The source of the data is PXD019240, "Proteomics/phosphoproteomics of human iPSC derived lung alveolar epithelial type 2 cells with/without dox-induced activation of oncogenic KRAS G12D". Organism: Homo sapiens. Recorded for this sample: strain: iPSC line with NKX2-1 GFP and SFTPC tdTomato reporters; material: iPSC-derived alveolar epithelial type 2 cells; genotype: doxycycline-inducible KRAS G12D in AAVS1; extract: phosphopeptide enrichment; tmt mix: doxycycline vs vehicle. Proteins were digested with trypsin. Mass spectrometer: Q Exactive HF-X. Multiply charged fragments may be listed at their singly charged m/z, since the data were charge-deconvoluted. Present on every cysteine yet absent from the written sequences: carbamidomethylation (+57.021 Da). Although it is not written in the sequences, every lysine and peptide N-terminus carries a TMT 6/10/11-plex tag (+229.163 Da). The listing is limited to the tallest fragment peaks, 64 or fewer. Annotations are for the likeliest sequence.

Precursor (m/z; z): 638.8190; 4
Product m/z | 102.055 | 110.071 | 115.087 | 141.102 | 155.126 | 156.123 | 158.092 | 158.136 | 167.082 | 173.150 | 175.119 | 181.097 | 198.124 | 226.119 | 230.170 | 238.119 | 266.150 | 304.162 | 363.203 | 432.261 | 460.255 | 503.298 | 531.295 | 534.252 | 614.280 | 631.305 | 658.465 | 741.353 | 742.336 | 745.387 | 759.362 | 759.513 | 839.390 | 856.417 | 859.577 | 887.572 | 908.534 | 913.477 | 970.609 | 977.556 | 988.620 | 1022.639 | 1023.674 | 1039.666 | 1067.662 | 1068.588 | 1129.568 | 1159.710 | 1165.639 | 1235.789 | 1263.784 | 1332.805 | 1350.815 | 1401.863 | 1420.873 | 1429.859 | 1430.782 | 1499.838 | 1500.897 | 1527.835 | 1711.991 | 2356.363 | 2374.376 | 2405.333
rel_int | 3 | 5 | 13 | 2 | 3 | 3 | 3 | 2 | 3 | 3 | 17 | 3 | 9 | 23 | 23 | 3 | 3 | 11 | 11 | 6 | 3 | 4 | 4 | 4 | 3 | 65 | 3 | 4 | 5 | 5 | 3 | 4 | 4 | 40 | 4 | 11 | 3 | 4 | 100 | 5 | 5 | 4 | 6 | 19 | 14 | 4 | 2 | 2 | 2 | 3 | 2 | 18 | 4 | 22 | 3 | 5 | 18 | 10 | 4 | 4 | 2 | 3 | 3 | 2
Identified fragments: y1 +R at 175.12, y2 +E at 304.16, y4 +TE at 534.25, y5 +P at 631.31, y6 +Q at 759.36, y7 +P at 856.42, b2 +AK at 658.47, b3 +T at 759.51, b4 +Q at 887.57, b5 +T(ph) at 1068.59, b6 +P at 1165.64, y1-NH3 at 158.09, y5-NH3 at 614.28, y6-H2O at 741.35, y6-NH3 at 742.34, y7-NH3 at 839.39, b5-H3PO4 at 970.61, b6-H3PO4 at 1067.66, b8-H3PO4 at 1263.78, b9-H3PO4 at 1430.78, b10-H3PO4 at 1527.84, a4 at 859.58, int PQ-CO at 198.12, int PQ at 226.12, int PAP at 266.15, imm. E at 102.06, intact tag at 230.17
Rank 1: AKTQT(ph)PPVS(ph)PAPQPTEER (secure, 99%)
PTMs: phosphorylation on T5 and phosphorylation on S9
Protein: Src substrate cortactin (CTTN, Q14247)
Residues: 397-414
Order taken from the database: A1-K2, P7-A11, T15-E16